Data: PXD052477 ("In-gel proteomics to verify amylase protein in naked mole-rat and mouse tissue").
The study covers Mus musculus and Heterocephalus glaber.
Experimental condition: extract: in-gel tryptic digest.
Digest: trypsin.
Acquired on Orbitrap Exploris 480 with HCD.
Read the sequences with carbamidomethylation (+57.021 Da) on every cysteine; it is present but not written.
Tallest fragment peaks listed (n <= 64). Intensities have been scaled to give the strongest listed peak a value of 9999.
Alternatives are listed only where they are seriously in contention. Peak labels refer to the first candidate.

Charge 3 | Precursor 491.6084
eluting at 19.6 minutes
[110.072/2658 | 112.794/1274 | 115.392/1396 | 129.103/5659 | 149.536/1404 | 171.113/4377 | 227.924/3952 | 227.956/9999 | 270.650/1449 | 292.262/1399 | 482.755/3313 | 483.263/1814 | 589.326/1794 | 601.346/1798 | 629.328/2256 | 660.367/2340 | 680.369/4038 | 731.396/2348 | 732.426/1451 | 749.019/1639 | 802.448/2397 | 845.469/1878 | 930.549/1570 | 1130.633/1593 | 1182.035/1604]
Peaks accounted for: 589.33 [y6] | 660.37 [y7] | 731.40 [y8] | 802.45 [y9] | 930.55 [y10] | 1130.63 [y12] | 680.37 [y15^2+] | 171.11 [b2] | 129.10 [y1-H2O]
Candidate: LGATAEKAAAVGTANK (confidence 0.99)
PTMs: none
Backbone bonds with an ion: 8 of 15
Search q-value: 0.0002
Observed mass: 1471.803 Da
Stretches of unproven order: A3-T4, A5-E6, V11-K16